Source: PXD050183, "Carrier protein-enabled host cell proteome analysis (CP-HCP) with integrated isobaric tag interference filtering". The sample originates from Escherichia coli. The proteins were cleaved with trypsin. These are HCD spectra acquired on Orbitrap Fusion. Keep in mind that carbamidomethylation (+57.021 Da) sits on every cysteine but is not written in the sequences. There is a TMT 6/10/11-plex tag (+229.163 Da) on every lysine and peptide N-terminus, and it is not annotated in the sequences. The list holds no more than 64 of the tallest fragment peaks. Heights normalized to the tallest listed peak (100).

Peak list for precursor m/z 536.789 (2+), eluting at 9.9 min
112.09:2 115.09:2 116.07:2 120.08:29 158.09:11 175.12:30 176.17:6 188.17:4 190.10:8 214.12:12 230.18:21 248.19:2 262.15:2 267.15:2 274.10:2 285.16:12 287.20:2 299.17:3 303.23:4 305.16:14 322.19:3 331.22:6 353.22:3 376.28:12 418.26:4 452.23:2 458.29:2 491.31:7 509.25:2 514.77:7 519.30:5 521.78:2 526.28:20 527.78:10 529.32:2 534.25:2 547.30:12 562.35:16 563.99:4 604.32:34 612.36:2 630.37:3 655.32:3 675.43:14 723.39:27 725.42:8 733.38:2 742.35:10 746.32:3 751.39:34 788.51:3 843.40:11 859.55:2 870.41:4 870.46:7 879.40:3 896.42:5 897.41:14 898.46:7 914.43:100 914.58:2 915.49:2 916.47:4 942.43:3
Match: TSEGFFR [0.98]
Modifications: only the fixed ones | Formula: C46[13C]4H74N11[15N]O14 | Calculated mass: 1071.5552 Da | Bonds covered: 6 of 6 | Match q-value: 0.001 | Species: Escherichia coli | Measured neutral mass: 1071.563 Da | Order taken from the database: none
Assigned peaks: 112.09: imm R-NH3, 120.08: imm F, 158.09: y1-NH3, 175.12: y1, 274.10: int SEG, 303.23: a1, 305.16: y2-NH3, 322.19: y2, 331.22: b1, 418.26: b2, 452.23: y3-NH3, 509.25: y4-NH3, 519.30: a3, 526.28: y4, 527.78: p-H2O(2+), 547.30: b3, 604.32: b4, 655.32: y5, 723.39: a5, 733.38: b5-H2O, 742.35: y6, 751.39: b5, 870.46: a6, 898.46: b6